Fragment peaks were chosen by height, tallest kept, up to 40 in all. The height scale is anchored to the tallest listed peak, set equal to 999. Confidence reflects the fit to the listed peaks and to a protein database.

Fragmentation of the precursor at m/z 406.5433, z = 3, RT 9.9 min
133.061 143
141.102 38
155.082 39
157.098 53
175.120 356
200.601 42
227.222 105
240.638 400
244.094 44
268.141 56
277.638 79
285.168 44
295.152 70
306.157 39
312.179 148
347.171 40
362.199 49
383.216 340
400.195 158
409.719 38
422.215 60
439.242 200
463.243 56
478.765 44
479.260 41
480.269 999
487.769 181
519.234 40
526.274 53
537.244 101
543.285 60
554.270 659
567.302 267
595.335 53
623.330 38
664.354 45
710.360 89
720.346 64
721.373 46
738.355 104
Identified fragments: PG internal at 155.082 | y1 at 175.120 | b3 2+ at 200.601 | y4 2+ at 240.638 | b2 at 244.094 | b5 2+ at 277.638 | QR internal at 285.168 | y2-NH3 at 295.152 | PAH internal at 306.157 | y2 at 312.179 | y3 at 383.216 | b3 at 400.195 | y8 2+ at 409.719 | QRPG internal at 439.242 | y4-NH3 at 463.243 | y9-H2O 2+ at 478.765 | y9-NH3 2+ at 479.260 | y4 at 480.269 | y9 2+ at 487.769 | a5 at 526.274 | b5-NH3 at 537.244 | y10-NH3 2+ at 543.285 | b5 at 554.270 | y5 at 567.302 | y6 at 664.354 | a7 at 710.360 | b7-H2O at 720.346 | y7 at 721.373 | b7 at 738.355
Suggested sequence: DQRPGPSPAHR
Estimated confidence: 0.99
Mods: none
Chemical formula: C50H80N20O16
Monoisotopic mass: 1216.6061 Da
Mass error: +1.6 ppm
Cleavages seen: 9 of 10
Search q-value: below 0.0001
Species: Danio rerio
Order taken from the database: D1-Q2

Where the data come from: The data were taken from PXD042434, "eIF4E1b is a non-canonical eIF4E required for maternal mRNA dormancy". Sampled organism(s): Danio rerio. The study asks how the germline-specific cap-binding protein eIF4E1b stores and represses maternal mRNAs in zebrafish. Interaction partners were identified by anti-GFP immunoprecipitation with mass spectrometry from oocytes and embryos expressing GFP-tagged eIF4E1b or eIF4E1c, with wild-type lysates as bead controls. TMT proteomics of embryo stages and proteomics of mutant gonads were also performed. The digesting enzyme was trypsin. Dissociation method: HCD.